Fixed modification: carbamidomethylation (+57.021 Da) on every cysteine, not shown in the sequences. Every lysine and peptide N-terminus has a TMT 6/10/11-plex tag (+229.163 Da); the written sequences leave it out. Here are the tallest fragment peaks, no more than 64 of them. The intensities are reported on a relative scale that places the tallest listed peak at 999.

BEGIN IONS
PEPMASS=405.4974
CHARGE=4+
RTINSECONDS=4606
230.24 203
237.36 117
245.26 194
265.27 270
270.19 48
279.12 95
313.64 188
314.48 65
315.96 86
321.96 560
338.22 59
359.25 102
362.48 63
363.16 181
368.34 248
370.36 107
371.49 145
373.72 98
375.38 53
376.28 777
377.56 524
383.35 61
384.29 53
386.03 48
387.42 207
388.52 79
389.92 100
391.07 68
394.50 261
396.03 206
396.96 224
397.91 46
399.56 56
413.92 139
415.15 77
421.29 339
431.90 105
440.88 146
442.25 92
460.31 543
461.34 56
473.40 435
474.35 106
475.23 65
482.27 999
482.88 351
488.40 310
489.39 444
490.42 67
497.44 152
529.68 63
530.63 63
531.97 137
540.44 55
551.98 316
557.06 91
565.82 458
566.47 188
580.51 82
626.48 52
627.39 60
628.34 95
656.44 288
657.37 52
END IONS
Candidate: ETPVHSLHLK
Assignment confidence: firm, 99%
Modifications: only the fixed ones
Chemical formula: C68[13C]8H125N17[15N]2O19
Precursor error: -0.2 ppm
Backbone bonds with an ion: 9 of 9
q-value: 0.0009
From protein: Adipose-secreted signaling protein (Adissp, Q9D1K7)
Location: 82-91
Residues the ladder does not order: none
Explained peaks: 321.96 [y(6)³⁺] | 359.25 [b(1)] | 376.28 [y(1)] | 413.92 [y(5)²⁺] | 421.29 [y(9)³⁺] | 440.88 [b(6)²⁺] | 442.25 [b(2)-H2O] | 460.31 [b(2)] | 461.34 [b(2)+i] | 482.27 [y(6)²⁺] | 489.39 [y(2)] | 490.42 [y(2)+i] | 497.44 [b(7)²⁺] | 531.97 [y(7)²⁺] | 565.82 [b(8)²⁺] | 580.51 [y(8)²⁺] | 626.48 [y(3)] | 656.44 [b(4)] | 657.37 [b(4)+i]

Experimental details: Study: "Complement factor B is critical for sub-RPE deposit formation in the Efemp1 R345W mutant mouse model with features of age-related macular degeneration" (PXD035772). The material is from Mus musculus. Enzyme used for proteolysis: trypsin. Peptides were fragmented with CID and the spectra were recorded on Orbitrap Fusion Lumos. Fragment tolerance: 0.5 m/z.